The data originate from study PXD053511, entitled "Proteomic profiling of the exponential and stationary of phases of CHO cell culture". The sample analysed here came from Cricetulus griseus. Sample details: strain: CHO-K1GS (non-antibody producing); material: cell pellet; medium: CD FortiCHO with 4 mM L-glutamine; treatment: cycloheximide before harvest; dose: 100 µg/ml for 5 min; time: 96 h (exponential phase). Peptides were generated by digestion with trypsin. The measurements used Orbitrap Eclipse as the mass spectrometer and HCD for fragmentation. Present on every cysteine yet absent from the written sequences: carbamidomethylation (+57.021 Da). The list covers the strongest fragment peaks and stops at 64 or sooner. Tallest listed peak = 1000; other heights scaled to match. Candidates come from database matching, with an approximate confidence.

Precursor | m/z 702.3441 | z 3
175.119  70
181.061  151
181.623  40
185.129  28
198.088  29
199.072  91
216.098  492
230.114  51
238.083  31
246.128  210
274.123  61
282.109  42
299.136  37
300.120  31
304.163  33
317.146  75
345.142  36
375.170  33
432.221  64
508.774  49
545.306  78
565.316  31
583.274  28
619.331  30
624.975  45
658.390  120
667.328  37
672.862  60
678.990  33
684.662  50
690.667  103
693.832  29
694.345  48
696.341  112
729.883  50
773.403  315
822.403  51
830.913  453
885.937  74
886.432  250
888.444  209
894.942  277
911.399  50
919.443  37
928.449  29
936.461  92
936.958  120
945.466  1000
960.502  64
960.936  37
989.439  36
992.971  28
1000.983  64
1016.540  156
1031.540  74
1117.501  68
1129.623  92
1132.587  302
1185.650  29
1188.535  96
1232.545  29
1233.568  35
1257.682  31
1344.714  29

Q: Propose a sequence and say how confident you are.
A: SQTQDSNSQLKDDLLQER
Reliability: near certain
Other possibilities: n/a

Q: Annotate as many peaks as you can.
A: 945.47 [y(16)++]; 216.10 [b(2)]; 830.91 [y(14)++]; 894.94 [y(15)++]; 886.43 [y(15)-NH3++]; 888.44 [y(7)]; 1016.54 [y(8)]; 936.96 [y(16)-NH3++]; 658.39 [y(5)]; 696.34 [p-H2O+++]; 1129.62 [y(9)]; 936.46 [y(16)-H2O++]; 199.07 [b(2)-NH3]; 545.31 [y(4)]; 317.15 [b(3)]; 885.94 [y(15)-H2O++]; 175.12 [y(1)]; 432.22 [y(3)]; 1000.98 [y(17)-NH3++]; 672.86 [y(11)++]; 230.11 [int QT]; 822.40 [y(14)-NH3++]; 729.88 [y(12)++]; 508.77 [y(8)++]; 299.14 [b(3)-H2O]; 345.14 [int TQD]; 304.16 [y(2)]; 300.12 [b(3)-NH3]; 565.32 [y(9)++]; 1257.68 [y(10)]; 198.09 [b(2)-H2O]; 1344.71 [y(11)]

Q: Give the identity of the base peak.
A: m/z 945.466 represents y(16)++, namely the last 16 residues (TQDSNSQLKDDLLQER), charge 2+.

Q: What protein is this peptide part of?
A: Thyroid hormone receptor interactor 11 (Trip11, A0A8C2LRS5), residues 628 to 645; the same sequence is also encoded elsewhere (other genes: 1).

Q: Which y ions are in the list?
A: y1, y2, y3, y4, y5, y7, y8, y9, y10, y11, y12, y14, y15 and y16.